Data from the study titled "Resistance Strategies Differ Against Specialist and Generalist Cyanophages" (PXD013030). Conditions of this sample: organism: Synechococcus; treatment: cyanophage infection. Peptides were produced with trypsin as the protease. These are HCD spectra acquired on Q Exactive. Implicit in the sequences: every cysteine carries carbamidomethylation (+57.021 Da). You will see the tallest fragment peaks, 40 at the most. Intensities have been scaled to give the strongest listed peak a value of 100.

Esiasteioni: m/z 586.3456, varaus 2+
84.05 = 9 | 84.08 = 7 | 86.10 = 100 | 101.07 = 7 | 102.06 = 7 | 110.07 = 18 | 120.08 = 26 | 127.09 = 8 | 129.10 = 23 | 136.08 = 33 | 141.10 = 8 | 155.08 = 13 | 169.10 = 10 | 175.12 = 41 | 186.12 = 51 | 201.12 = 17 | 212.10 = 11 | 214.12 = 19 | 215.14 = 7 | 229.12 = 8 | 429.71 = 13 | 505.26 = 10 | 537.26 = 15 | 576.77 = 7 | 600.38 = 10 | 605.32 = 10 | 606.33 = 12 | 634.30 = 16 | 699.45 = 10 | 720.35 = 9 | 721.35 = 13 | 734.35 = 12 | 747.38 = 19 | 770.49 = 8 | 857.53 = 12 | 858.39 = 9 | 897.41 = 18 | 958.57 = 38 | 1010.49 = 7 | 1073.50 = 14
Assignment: NVTSAVIQALR
Conf.: very high
PTMs: none
Theoretical neutral mass: 1170.6721 Da
Error: +3.9 ppm
Explained intensity: 45%
Backbone bonds with an ion: 5 of 10
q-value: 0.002
Measured neutral mass: 1170.677 Da
Peak annotations: 175.12 y1, 600.38 y5, 699.45 y6, 770.49 y7, 958.57 y9, 214.12 b2, 186.12 a2, 201.12 internal VT, 84.05 imm(Q-17), 86.10 imm(L/I), 101.07 imm(Q)